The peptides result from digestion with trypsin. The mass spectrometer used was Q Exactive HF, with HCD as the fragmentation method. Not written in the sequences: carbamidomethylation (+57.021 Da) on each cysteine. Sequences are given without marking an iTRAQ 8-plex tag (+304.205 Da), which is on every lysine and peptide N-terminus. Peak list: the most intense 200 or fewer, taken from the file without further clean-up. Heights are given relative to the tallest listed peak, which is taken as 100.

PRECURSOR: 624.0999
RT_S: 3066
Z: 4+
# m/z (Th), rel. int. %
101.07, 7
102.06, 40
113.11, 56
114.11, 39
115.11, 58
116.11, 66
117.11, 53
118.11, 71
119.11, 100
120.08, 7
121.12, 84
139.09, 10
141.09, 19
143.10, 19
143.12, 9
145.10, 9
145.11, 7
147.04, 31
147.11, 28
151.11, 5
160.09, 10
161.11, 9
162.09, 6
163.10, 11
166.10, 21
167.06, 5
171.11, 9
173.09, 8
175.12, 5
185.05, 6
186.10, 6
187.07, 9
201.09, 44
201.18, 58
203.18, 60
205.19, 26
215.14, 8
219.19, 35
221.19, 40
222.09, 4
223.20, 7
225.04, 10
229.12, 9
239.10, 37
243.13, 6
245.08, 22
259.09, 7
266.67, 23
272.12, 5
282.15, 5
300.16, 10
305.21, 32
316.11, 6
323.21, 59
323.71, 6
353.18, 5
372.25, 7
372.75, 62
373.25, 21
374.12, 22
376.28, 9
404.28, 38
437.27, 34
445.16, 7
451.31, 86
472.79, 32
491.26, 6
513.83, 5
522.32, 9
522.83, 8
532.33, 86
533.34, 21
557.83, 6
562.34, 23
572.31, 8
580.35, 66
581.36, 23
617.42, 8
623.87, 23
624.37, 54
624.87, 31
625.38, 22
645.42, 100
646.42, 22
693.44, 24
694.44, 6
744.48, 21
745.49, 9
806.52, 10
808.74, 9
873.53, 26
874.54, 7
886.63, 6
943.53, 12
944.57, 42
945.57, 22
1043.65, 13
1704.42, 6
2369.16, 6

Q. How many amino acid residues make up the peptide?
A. Residues: 17.

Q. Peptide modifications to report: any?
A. No, none.

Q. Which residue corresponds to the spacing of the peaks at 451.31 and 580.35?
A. Spacing 129.04 -> glutamate (E), residue mass 129.04.

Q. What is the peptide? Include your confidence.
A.
- VQLVEAVAEADEELLEK | 0.99

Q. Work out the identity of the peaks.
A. 645.42 [b3], 119.11 [reporter ion], 532.33 [b2], 451.31 [y1], 121.12 [reporter ion], 118.11 [reporter ion], 580.35 [y2], 116.11 [reporter ion], 115.11 [reporter ion], 113.11 [reporter ion], 117.11 [reporter ion], 944.57 [b6], 102.06 [imm(E)], 114.11 [reporter ion], 404.28 [b1], 305.21 [tag ion], 873.53 [b5], 693.44 [y3], 581.36 [y2 iso1], 562.34 [y2-H2O], 646.42 [b3 iso1], 945.57 [b6 iso1], 744.48 [b4], 533.34 [b2 iso1], 806.52 [y4], 745.49 [b4 iso1], 376.28 [a1], 617.42 [a3], 874.54 [b5 iso1], 694.44 [y3 iso1], 316.11 [int. EAD], 272.12 [int. AEA]